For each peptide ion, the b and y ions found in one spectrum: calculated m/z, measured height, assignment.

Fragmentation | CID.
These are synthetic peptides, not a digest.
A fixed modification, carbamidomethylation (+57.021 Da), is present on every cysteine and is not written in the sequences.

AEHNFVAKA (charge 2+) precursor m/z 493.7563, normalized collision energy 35
201.087 5.2 b2
218.150 8.9 y2
226.598 0.1 b4++
268.166 0.1 y5++
289.187 7.5 y3
300.132 0.3 b5++
325.187 0.2 y6++
338.146 8.3 b3
349.666 1.0 b6++
385.185 5.4 b7++
388.255 3.5 y4
393.716 100.0 y7++
449.233 18.1 b8++
452.189 5.3 b4
458.238 20.2 y8++
535.324 6.0 y5
599.257 6.8 b5
649.367 16.1 y6
698.326 23.1 b6
769.363 52.9 b7
786.426 11.6 y7
897.458 0.5 b8
915.468 0.3 y8

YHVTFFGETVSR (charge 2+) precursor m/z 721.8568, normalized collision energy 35
262.151 1.8 y2
301.130 75.1 b2
361.219 1.8 y3
398.195 0.1 b6++
398.203 0.1 y7++
400.198 49.6 b3
426.706 0.1 b7++
462.267 8.5 y4
471.738 0.2 y8++
491.227 0.3 b8++
501.246 7.8 b4
522.261 0.2 y9++
541.751 0.3 b9++
571.796 0.3 y10++
591.285 5.3 b10++
591.310 5.3 y5
634.801 0.2 b11++
640.325 26.0 y11++
648.314 47.8 b5
648.331 47.8 y6
795.382 65.8 b6
795.400 65.8 y7
852.404 3.8 b7
942.468 32.8 y8
981.446 5.6 b8
1043.516 100.0 y9
1082.494 1.8 b9
1142.584 90.4 y10
1181.563 1.6 b10
1268.595 1.7 b11
1279.643 0.3 y11

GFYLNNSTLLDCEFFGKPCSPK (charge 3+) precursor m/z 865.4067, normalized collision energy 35
246.118 0.1 y4++
358.692 0.1 y6++
368.160 11.1 b3
387.202 0.3 y7++
460.737 0.4 y8++
481.245 5.2 b4
534.271 0.7 y9++
588.281 2.2 y5
595.287 1.7 b5
598.792 0.2 y10++
678.807 3.3 y11++
709.330 1.7 b6
716.376 0.2 y6
736.321 8.9 y12++
773.397 0.6 y7
792.863 11.3 y13++
796.362 1.4 b7
849.405 9.6 y14++
897.410 0.6 b8
899.929 16.9 y15++
920.466 0.3 y8
943.445 27.2 y16++
1000.466 27.3 y17++
1003.969 0.6 b17++
1010.494 1.2 b9
1057.488 100.0 y18++
1067.534 0.1 y9
1114.030 56.4 y19++
1123.578 1.3 b10
1176.027 0.3 b20++
1195.561 28.0 y20++
1196.577 12.6 y10
1224.554 1.5 b21++
1238.605 0.3 b11
1356.608 0.4 y11
1471.634 0.3 y12
1527.678 0.2 b13
1821.815 0.1 b15
1878.837 0.1 b16

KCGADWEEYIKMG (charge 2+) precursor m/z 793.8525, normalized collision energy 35
289.133 1.8 b2
335.175 10.4 y3
346.154 0.7 b3
417.191 1.3 b4
424.174 2.3 b7++
435.207 0.3 y7++
448.259 3.3 y4
488.695 0.7 b8++
528.247 1.9 y8++
532.218 11.8 b5
570.227 2.0 b9++
585.760 0.8 y9++
611.322 6.0 y5
621.279 0.6 y10++
626.769 1.4 b10++
690.816 10.7 b11++
718.298 100.0 b6
729.805 7.7 y12++
740.365 5.2 y6
756.336 44.0 b12++
847.340 4.9 b7
869.407 1.8 y7
976.383 10.8 b8
1055.487 14.2 y8
1139.446 15.5 b9
1170.514 2.5 y9
1241.551 0.9 y10
1252.530 59.6 b10
1298.572 4.6 y11
1380.625 6.2 b11
1458.603 8.1 y12

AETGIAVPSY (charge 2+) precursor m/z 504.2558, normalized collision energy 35
182.081 23.3 y1
201.087 3.1 b2
269.113 4.9 y2
302.135 1.7 b3
359.156 1.4 b4
366.166 100.0 y3
465.234 47.0 y4
472.240 44.9 b5
536.271 36.2 y5
543.277 47.7 b6
642.346 93.4 b7
649.356 1.5 y6
706.377 1.0 y7
739.398 2.9 b8
807.425 3.5 y8
826.430 20.8 b9

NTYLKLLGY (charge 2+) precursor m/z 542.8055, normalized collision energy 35
182.081 12.0 y1
216.098 30.4 b2
239.103 37.8 y2
310.674 0.1 b5++
352.187 9.9 y3
379.161 27.2 b3
423.758 0.2 b7++
435.260 5.1 y7++
452.269 1.7 b8++
465.271 7.1 y4
485.784 7.9 y8++
492.245 15.0 b4
593.366 23.9 y5
620.340 2.8 b5
706.450 67.8 y6
733.424 11.4 b6
846.508 60.6 b7
869.513 100.0 y7
903.530 16.2 b8
970.561 0.8 y8

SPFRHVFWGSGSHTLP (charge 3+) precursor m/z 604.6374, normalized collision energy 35
185.092 0.1 b2
229.155 2.2 y2
234.134 0.1 y4++
306.161 0.3 y6++
313.164 0.3 b5++
330.202 0.6 y3
332.160 0.9 b3
362.698 4.8 b6++
436.232 10.9 b7++
467.261 0.6 y4
471.227 2.4 y9++
488.262 1.8 b4
544.762 3.8 y10++
554.293 3.5 y5
557.783 12.0 b9++
594.296 2.6 y11++
611.315 0.8 y6
625.320 3.7 b5
629.809 0.8 b11++
698.347 2.5 y7
724.389 4.1 b6
740.876 1.1 y13++
741.855 1.9 b13++
755.368 4.5 y8
792.379 11.8 b14++
814.410 1.6 y14++
848.921 100.0 b15++
871.457 2.6 b7
941.448 2.8 y9
1057.537 0.2 b8
1088.516 1.7 y10
1114.558 0.2 b9

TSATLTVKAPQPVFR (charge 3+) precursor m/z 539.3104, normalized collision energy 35
175.119 0.6 y1
189.087 6.5 b2
211.132 0.2 y3++
259.658 7.3 y4++
260.124 7.3 b3
322.187 0.9 y2
361.172 7.3 b4
372.214 17.5 y6++
407.732 5.5 y7++
421.256 1.7 y3
437.256 2.2 b9++
471.780 19.2 y8++
474.256 13.5 b5
485.782 1.3 b10++
521.314 45.2 y9++
549.811 10.2 b11++
571.838 100.0 y10++
575.304 3.9 b6
598.338 0.6 b12++
628.380 28.4 y11++
646.367 2.0 y5
674.372 2.3 b7
678.904 61.2 y12++
721.406 1.1 b14++
743.420 8.6 y6
757.938 7.6 y14++
802.467 1.4 b8
814.457 2.6 y7
873.504 10.3 b9
942.552 0.5 y8
970.557 1.2 b10
1041.620 0.1 y9
1098.615 1.0 b11

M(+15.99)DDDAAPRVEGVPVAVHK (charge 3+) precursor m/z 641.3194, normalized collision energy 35
263.070 16.8 b2
277.176 0.4 y5++
284.172 5.4 y2
325.703 20.5 y6++
375.237 1.0 y7++
378.097 15.3 b3
383.240 4.7 y3
444.679 5.1 b8++
454.277 10.4 y4
468.269 3.6 y9++
493.124 24.6 b4
494.214 12.9 b9++
553.346 15.4 y5
558.735 17.8 b10++
564.161 20.3 b5
587.246 24.2 b11++
595.854 17.3 y11++
635.198 43.1 b6
636.780 1.1 b12++
644.380 6.6 y12++
650.398 80.5 y6
679.899 95.7 y13++
685.306 1.8 b13++
715.417 74.9 y14++
732.250 3.4 b7
734.840 3.6 b14++
749.467 4.0 y7
770.359 9.3 b15++
772.931 84.9 y15++
806.488 13.6 y8
819.893 7.0 b16++
830.444 100.0 y16++
887.958 43.1 y17++
888.352 43.1 b8
888.423 43.1 b17++
935.531 4.9 y9
987.420 1.6 b9
1034.599 2.0 y10
1116.463 0.9 b10
1173.484 3.8 b11
1190.700 0.8 y11
1272.552 12.3 b12
1287.753 0.2 y12

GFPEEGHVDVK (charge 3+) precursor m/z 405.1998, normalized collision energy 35
147.113 0.3 y1
181.108 0.1 y3++
205.097 9.8 b2
246.181 2.3 y2
299.171 0.2 y5++
302.150 0.2 b3
327.682 0.5 y6++
361.208 0.3 y3
377.661 0.5 b7++
392.203 0.4 y7++
427.196 0.2 b8++
431.193 0.1 b4
456.725 0.8 y8++
460.277 0.2 y4
484.709 2.5 b9++
505.251 100.0 y9++
534.243 0.2 b10++
560.235 0.2 b5
578.785 0.3 y10++
597.336 0.1 y5
617.257 0.1 b6
654.357 0.1 y6
783.400 0.1 y7
912.442 0.1 y8
968.411 0.1 b9

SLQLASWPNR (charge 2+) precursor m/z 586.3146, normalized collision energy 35
175.119 0.6 y1
201.123 3.1 b2
289.162 2.3 y2
329.182 16.7 b3
330.167 2.0 y5++
386.215 100.0 y3
422.227 0.2 y7++
442.266 19.5 b4
486.257 46.7 y8++
513.303 45.9 b5
542.799 1.6 y9++
572.294 63.1 y4
600.335 22.6 b6
659.326 78.3 y5
730.363 45.3 y6
786.414 34.8 b7
843.447 31.6 y7
883.467 2.3 b8
971.506 7.3 y8
997.510 2.6 b9

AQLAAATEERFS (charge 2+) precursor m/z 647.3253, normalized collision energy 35
200.103 15.1 b2
253.118 13.0 y2
313.187 26.3 b3
384.224 23.4 b4
409.219 22.2 y3
420.198 0.7 y7++
455.261 31.5 b5
491.235 0.9 y9++
521.270 98.1 b10++
526.298 34.5 b6
538.262 50.2 y4
547.777 15.1 y10++
594.804 100.0 b11++
611.807 4.1 y11++
627.346 15.4 b7
667.305 40.4 y5
756.389 18.6 b8
768.352 80.2 y6
839.389 87.4 y7
885.431 12.0 b9
910.427 75.6 y8
981.464 61.0 y9
1041.532 47.4 b10
1094.548 47.4 y10
1188.601 0.7 b11

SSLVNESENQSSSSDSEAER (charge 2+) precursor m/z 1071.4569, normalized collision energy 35
304.162 1.5 y2
375.199 14.2 y3
387.224 3.0 b4
501.267 2.5 b5
504.241 5.7 y4
591.273 30.3 y5
630.309 11.3 b6
706.300 23.2 y6
713.290 0.4 y13++
717.341 3.9 b7
756.806 1.0 y14++
793.332 41.4 y7
821.327 2.2 y15++
846.384 8.4 b8
878.349 24.8 y16++
880.364 48.0 y8
927.883 21.0 y17++
960.427 8.0 b9
967.396 51.6 y9
984.425 15.7 y18++
1027.941 2.1 y19++
1054.428 100.0 y10
1088.485 15.9 b10
1175.517 15.1 b11
1182.487 20.7 y11
1262.550 10.4 b12
1296.530 48.0 y12
1349.582 5.8 b13
1425.572 20.7 y13
1436.614 5.5 b14
1512.604 50.6 y14
1551.641 12.0 b15
1638.672 2.7 b16
1641.647 12.5 y15
1755.690 23.3 y16
1767.715 10.9 b17
1838.752 4.7 b18
1854.758 0.8 y17
1967.795 5.7 b19
1967.842 5.7 y18